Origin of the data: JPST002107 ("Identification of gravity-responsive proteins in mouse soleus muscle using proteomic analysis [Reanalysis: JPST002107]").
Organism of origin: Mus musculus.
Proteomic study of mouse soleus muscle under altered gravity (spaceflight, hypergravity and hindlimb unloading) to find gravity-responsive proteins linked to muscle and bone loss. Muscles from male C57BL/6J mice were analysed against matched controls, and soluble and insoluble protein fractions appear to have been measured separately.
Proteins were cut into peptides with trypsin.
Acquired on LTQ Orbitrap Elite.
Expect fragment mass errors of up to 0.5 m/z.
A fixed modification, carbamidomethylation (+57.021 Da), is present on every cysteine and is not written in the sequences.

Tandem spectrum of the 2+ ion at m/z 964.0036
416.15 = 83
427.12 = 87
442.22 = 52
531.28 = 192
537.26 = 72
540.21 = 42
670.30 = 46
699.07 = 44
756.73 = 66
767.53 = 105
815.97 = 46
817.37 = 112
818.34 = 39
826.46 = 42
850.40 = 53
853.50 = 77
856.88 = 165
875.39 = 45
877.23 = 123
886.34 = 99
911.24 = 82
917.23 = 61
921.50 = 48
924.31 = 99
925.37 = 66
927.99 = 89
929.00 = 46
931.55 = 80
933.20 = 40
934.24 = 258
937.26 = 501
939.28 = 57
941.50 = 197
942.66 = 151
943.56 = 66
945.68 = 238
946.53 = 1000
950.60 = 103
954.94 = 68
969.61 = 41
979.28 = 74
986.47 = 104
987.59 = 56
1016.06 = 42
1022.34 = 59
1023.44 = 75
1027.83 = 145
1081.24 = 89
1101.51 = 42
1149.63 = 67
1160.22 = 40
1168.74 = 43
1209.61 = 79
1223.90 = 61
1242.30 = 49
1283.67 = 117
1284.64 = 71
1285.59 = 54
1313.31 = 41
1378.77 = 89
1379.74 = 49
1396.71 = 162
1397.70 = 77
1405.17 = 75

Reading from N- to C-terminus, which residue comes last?
Arginine, symbol R.

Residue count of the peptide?
Peptide length = 16 residues.

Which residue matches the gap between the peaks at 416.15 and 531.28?
Subtraction gives 115.13, which matches the residue mass of aspartate (D) (115.03).

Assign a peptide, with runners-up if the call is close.
ARVDVERDNLIDDLQR (confidence 99%)

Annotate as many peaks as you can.
y3+ 416.15, y4+ 531.28, y8+ 986.47, y9+ 1101.51, y14++ 850.40, b4+ 442.22, b6+ 670.30, b7+ 826.46, b8+ 941.50, b10+ 1168.74, b12+ 1396.71, b15++ 877.23, b12-H2O+ 1378.77, b8+ iso1 942.66, y8+ iso1 987.59, b12+ iso1 1397.70

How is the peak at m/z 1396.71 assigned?
The signal at m/z 1396.71 is annotated b12+: the first 12 residues (ARVDVERDNLID), charge 1+.

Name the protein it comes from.
Desmin (Des, P31001), residues 173 to 188.

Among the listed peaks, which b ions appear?
b4, b6, b7, b8, b10, b12 and b15.